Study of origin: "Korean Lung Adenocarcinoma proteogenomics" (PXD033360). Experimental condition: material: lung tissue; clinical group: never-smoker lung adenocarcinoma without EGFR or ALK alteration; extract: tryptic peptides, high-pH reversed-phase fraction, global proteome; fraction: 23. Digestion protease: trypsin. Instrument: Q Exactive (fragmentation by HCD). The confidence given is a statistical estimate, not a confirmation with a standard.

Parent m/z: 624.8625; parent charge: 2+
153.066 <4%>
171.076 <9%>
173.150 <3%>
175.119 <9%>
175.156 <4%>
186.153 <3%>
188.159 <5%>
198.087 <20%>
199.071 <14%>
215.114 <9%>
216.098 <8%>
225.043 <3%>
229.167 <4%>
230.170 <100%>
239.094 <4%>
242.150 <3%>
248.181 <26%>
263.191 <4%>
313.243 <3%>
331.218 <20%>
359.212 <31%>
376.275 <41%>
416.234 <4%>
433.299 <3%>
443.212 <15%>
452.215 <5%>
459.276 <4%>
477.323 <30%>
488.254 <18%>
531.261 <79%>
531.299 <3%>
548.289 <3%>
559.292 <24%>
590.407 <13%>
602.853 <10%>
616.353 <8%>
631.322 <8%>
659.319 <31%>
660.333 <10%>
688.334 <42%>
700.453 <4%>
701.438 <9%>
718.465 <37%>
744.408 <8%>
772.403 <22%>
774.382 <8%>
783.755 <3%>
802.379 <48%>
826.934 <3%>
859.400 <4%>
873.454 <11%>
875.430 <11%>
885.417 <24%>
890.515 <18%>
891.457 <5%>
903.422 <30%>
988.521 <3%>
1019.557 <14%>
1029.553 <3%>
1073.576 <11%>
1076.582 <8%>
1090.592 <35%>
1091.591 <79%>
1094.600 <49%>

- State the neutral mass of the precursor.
  It comes to 1247.710 Da, via (m/z − 1.00728) × 2.

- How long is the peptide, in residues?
  The peptide is 7 residues long.

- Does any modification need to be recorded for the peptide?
  Yes; a TMT 6/10/11-plex tag on the N-terminus and a TMT 6/10/11-plex tag on K7.

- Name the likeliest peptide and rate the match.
  [TMT6plex]-EGDQLTK[TMT6plex]
Match probability: 0.99
Other candidates: none

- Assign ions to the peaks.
  376.275 = y(1); 477.323 = y(2); 590.407 = y(3); 718.465 = y(4); 890.515 = y(6); 359.212 = b(1); 416.234 = b(2); 531.261 = b(3); 659.319 = b(4); 772.403 = b(5); 873.454 = b(6); 700.453 = y(4)-H2O; 701.438 = y(4)-NH3; 331.218 = a(1); 631.322 = a(4); 744.408 = a(5); 616.353 = p-NH3^2+; 230.170 = whole tag

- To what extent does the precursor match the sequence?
  Computed m/z 624.8636, giving -1.8 ppm error.

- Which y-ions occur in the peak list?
  y1, y2, y3, y4 and y6.